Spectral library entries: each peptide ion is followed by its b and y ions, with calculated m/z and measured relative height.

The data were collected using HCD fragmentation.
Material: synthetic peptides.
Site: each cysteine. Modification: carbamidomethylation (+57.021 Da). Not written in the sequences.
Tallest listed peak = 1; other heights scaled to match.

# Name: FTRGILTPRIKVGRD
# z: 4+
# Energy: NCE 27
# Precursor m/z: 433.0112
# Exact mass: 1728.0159
MZ | I(rel) | label
--- | --- | ---
134.045 | 0.060 | y1
203.116 | 0.007 | b3++
223.622 | 0.023 | y4++
249.123 | 0.013 | b2
288.169 | 0.033 | b5++
314.194 | 0.076 | y8+++
344.711 | 0.026 | b6++
347.167 | 0.066 | y3
347.877 | 0.040 | y9+++
348.210 | 0.015 | b9+++
385.572 | 0.046 | y10+++
385.905 | 0.012 | b10+++
395.235 | 0.056 | b7++
422.262 | 0.032 | y7++
446.236 | 0.051 | y4
461.626 | 0.028 | b12+++
470.788 | 1.000 | y8++
494.307 | 0.106 | y13+++
521.312 | 0.623 | y9++
521.811 | 0.309 | b9++
527.990 | 0.782 | y14+++
574.331 | 0.018 | y5
575.330 | 0.276 | b5
577.854 | 0.366 | y10++
578.353 | 0.208 | b10++
642.401 | 0.088 | b11++
687.415 | 0.011 | y6
688.414 | 0.142 | b6
789.462 | 0.010 | b7
//

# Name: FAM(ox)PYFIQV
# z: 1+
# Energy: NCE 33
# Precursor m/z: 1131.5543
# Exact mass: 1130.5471
MZ | I(rel) | label
--- | --- | ---
219.113 | 0.328 | b2
246.145 | 0.163 | y2
359.229 | 0.091 | y3
366.148 | 1.000 | b3
626.264 | 0.557 | b5
766.413 | 0.205 | y6
773.333 | 0.199 | b6
886.417 | 0.069 | b7
//

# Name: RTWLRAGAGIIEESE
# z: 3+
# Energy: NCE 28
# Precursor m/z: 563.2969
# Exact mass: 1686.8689
MZ | I(rel) | label
--- | --- | ---
148.060 | 0.361 | y1
235.092 | 0.333 | y2
364.135 | 0.022 | y3
456.762 | 0.006 | b8++
485.272 | 0.026 | b9++
493.178 | 0.007 | y4
541.815 | 0.263 | b10++
598.357 | 0.491 | b11++
662.878 | 0.645 | b12++
727.399 | 1.000 | b13++
770.915 | 0.368 | b14++
//

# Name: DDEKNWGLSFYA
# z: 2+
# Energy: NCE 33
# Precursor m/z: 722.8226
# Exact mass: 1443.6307
MZ | I(rel) | label
--- | --- | ---
231.061 | 0.128 | b2
253.118 | 1.000 | y2
360.104 | 0.062 | b3
400.187 | 0.049 | y3
423.175 | 0.062 | b7++
479.717 | 0.033 | b8++
487.219 | 0.037 | y4
488.199 | 0.048 | b4
523.233 | 0.080 | b9++
602.242 | 0.099 | b5
788.321 | 0.088 | b6
843.404 | 0.016 | y7
845.342 | 0.101 | b7
958.427 | 0.089 | b8
1045.458 | 0.113 | b9
1085.542 | 0.018 | y9
1192.527 | 0.079 | b10
//